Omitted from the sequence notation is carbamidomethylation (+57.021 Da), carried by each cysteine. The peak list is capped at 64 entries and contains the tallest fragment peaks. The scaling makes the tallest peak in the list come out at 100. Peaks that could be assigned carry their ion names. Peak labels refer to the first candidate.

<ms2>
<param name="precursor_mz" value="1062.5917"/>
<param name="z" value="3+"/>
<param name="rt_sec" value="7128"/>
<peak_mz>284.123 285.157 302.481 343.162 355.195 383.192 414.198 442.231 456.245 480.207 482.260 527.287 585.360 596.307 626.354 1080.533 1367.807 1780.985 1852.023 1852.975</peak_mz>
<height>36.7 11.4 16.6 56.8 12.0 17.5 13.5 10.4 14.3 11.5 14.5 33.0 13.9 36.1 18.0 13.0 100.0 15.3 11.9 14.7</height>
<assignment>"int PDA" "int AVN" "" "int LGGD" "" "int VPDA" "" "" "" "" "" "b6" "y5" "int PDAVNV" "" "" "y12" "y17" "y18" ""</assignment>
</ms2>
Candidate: LALGGDLVPDAVNVAGGAIDPYVRPGIPLVEK, probability 60%
Precursor neutral mass: 3184.753 Da

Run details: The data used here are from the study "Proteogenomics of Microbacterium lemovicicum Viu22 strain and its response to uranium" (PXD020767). The sample analysed here came from Microbacterium sp. LEw-1055. The sample: strain: Viu22. Enzyme: trypsin. Note that the instrument was Q Exactive HF.